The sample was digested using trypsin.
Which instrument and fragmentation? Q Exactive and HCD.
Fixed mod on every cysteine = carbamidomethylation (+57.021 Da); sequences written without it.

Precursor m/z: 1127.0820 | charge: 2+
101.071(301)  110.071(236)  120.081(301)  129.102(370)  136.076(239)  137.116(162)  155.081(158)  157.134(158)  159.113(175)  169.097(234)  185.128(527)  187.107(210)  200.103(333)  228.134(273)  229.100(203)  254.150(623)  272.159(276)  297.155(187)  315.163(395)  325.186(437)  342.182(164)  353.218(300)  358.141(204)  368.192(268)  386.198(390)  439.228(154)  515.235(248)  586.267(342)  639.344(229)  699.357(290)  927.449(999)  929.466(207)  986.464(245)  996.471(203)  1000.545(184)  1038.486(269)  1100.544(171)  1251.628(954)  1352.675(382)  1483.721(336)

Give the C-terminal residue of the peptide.
Lysine, written K.

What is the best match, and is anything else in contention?
ALSVQASLMTPVQPMLAEACK(+8) (confidence 99%)

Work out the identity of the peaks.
{"386.20": "y3 +ACK(+8)", "515.24": "y4 +E", "586.27": "y5 +A", "699.36": "y6 +L", "927.45": "y8 +PM", "1251.63": "y11 +PVQ", "1352.68": "y12 +T", "1483.72": "y13 +M", "185.13": "b2 +AL", "272.16": "b3 +S", "137.12": "y1-18", "1038.49": "y9-17", "254.15": "b3-18", "353.22": "b4-18", "639.34": "b7-18", "157.13": "a2", "159.11": "internal SV-28", "169.10": "internal SV-18", "187.11": "internal SV", "200.10": "internal QA", "228.13": "internal VQ", "229.10": "internal PM", "297.16": "internal SVQ-18", "315.16": "internal SVQ", "325.19": "internal PVQ", "342.18": "internal PML", "101.07": "imm(Q)"}

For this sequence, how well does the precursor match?
Calculated m/z 1127.0802 implies an error of +1.6 ppm.

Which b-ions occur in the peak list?
b2 and b3.